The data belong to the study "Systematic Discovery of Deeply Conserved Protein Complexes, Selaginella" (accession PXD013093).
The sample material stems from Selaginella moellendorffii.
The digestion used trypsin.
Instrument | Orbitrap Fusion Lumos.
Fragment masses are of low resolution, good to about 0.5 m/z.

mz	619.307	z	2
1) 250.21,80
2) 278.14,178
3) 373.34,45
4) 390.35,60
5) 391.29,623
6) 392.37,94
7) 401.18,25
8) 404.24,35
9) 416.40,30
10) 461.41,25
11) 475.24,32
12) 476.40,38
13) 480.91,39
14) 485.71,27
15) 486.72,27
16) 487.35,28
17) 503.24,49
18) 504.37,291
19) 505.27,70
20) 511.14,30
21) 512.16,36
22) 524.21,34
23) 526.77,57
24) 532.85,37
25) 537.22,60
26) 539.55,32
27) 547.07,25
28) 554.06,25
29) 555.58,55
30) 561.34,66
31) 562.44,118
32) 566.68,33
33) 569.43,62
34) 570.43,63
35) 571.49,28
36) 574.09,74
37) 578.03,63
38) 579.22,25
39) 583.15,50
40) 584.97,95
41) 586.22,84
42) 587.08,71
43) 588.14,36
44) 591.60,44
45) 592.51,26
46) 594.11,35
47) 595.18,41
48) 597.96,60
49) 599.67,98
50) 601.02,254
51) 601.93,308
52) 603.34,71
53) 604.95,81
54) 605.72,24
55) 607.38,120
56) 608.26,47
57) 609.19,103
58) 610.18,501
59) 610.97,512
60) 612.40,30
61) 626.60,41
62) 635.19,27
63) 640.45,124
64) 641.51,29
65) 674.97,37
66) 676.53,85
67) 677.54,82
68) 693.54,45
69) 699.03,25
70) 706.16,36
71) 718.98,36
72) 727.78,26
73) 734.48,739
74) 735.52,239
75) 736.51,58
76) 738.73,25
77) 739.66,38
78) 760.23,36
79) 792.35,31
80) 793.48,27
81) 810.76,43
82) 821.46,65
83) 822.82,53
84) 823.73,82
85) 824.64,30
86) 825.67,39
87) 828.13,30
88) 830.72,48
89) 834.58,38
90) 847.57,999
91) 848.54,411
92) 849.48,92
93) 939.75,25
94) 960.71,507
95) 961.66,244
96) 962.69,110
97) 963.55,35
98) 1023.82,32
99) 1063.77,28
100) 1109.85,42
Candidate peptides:
- NYILGDSAQEK, 0.99
Calculated mass: 1236.5986 Da
Intensity explained: 54%
Cleavages seen: 7 of 10
Observed mass: 1236.599 Da
Stretches of unproven order: N1-Y2, Q9-K11
Annotation: 847.57 y(8), 734.48 y(7), 391.29 b(3), 960.71 y(9), 610.18 parent-18(2+), 848.54 y(8) M+1, 504.37 b(4), 961.66 y(9) M+1, 735.52 y(7) M+1, 278.14 b(2), 562.44 y(5), 392.37 b(3) M+1, 676.53 b(6), 250.21 a(2), 505.27 b(4) M+1, 561.34 b(5), 373.34 b(3)-18, 834.58 b(8), 476.40 a(4), 404.24 y(3), 475.24 y(4), 487.35 b(4)-17